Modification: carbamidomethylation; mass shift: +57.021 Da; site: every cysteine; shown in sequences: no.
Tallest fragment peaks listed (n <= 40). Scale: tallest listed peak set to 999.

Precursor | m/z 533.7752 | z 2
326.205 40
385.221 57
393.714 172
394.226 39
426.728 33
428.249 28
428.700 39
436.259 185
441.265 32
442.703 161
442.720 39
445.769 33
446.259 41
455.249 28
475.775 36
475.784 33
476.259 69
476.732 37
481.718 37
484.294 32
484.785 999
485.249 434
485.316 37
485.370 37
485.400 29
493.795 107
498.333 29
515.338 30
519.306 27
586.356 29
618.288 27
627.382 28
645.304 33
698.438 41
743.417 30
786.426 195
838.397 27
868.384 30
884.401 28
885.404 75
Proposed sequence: DRLS[Phospho]QVLR [90%]
Calculated mass: 1065.5332 Da
Share of listed intensity explained: 34%
Order not shown by the fragments: R2-L3, Q5-R8
Ion assignments:
- b3, 385.221
- y7++, 476.259
- parent-H3PO4++, 484.785
- y4, 515.338

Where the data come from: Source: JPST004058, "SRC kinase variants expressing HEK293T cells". The sample derives from Homo sapiens. HEK293T cells expressing GFP-fused SRC kinase domain variants were compared with GFP-only control cells. Phosphopeptides were enriched and analysed by phosphoproteomics to study the effects of the variants. Sample details: strain: HEK293T; material: cell lysate; extract: TiO2 phosphopeptide enrichment. For digestion, trypsin was used.